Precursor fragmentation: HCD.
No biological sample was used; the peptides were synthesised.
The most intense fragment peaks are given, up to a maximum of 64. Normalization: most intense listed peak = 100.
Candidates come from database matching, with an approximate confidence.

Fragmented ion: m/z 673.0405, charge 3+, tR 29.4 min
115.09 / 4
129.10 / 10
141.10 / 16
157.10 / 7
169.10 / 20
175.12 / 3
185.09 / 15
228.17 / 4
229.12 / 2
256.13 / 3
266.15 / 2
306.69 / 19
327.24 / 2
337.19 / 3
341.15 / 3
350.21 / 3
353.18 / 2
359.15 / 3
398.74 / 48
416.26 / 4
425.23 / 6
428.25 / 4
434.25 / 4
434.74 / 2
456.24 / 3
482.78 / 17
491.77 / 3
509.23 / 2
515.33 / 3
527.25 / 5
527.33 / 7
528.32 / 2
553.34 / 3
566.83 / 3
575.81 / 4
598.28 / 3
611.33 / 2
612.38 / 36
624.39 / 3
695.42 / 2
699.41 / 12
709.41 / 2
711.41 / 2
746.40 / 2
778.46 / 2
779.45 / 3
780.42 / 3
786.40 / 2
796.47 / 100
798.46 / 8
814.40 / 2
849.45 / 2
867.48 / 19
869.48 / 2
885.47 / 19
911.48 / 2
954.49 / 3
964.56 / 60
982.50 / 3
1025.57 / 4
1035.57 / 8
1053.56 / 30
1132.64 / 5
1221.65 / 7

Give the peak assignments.
141.10 int AP-CO, 157.10 int PS-CO, 169.10 int AP, 175.12 y1, 185.09 int PS, 228.17 b2, 229.12 int VE, 256.13 int APS, 266.15 int PAP, 306.69 y5++, 327.24 b3, 337.19 int PAPA, 350.21 y6++, 353.18 int SPAP, 359.15 int PSSS, 398.74 y7++, 416.26 y3, 428.25 int KVEA, 482.78 y9++, 491.77 b10++, 515.33 y4, 527.25 int PSSSPA, 566.83 y11++, 575.81 b12++, 611.33 b13++, 612.38 y5, 699.41 y6, 711.41 b7, 778.46 y7-H2O, 780.42 b8-H2O, 796.47 y7, 885.47 b9, 964.56 y9, 1053.56 b11, 1132.64 y11, 1221.65 b13

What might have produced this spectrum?
* VKVEAPSSSPAPAPSPVLQR: firm, 99%

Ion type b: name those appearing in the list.
b2, b3, b7, b9, b10, b11, b12 and b13.

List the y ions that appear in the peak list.
y1, y3, y4, y5, y6, y7, y9 and y11.